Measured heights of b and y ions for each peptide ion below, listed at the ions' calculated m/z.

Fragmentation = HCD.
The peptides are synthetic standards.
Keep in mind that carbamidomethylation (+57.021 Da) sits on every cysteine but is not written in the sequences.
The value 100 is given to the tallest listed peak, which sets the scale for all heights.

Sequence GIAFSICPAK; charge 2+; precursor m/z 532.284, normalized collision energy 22
147.113 4 y1
171.113 57 b2
218.150 1 y2
242.150 52 b3
315.203 16 y3
338.178 1 y6^2+
389.218 10 b4
411.713 13 y7^2+
447.231 34 y8^2+
475.233 16 y4
476.250 7 b5
503.773 2 y9^2+
588.317 19 y5
589.334 4 b6
675.349 82 y6
749.365 4 b7
822.418 73 y7
893.455 100 y8
917.455 2 b9

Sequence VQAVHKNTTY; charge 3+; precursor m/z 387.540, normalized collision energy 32
182.081 100 y1
228.134 25 b2
283.129 34 y2
299.171 18 b3
382.190 33 y6^2+
431.725 21 y7^2+
467.243 8 y8^2+
626.314 32 y5
763.373 34 y6
862.442 12 y7
933.479 3 y8

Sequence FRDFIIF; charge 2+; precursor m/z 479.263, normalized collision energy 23
166.086 61 y1
279.170 15 y2
283.640 1 b4^2+
304.177 1 b2
340.182 2 b5^2+
396.724 1 b6^2+
419.204 1 b3
566.272 11 b4
679.356 100 b5
792.440 69 b6